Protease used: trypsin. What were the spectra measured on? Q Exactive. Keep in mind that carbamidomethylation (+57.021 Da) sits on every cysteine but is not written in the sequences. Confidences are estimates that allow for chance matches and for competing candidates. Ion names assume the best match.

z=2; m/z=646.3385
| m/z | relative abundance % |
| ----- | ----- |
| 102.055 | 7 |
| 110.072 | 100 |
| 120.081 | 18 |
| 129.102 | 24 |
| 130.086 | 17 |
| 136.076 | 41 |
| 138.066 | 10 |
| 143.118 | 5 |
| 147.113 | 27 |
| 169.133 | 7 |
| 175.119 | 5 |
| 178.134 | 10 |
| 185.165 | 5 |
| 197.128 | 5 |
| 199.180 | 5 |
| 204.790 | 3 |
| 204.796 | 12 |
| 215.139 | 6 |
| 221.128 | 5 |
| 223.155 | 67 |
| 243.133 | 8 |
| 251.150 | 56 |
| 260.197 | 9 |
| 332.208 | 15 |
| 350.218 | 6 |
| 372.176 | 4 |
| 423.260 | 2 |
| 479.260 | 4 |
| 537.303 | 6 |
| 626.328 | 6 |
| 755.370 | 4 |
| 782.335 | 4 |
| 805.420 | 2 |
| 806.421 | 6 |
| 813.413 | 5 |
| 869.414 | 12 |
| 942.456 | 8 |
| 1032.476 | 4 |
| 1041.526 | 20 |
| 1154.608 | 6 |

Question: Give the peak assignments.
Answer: 147.113 is y1+ +K, 260.197 is y2+ +L, 423.260 is y3+ +Y, 537.303 is y4+ +N, 813.413 is y6+ +FE, 942.456 is y7+ +E, 1041.526 is y8+ +V, 1154.608 is y9+ +L, 251.150 is b2+ +HL, 350.218 is b3+ +V, 479.260 is b4+ +E, 626.328 is b5+ +F, 755.370 is b6+ +E, 869.414 is b7+ +N, 1032.476 is b8+ +Y, 129.102 is y1-H2O+, 130.086 is y1-NH3+, 332.208 is b3-H2O+, 223.155 is a2+, 102.055 is imm E, 110.072 is imm H, 120.081 is imm F, 136.076 is imm Y

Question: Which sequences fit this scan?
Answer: HLVEFENYLK
Estimated confidence: 0.99
Next best: -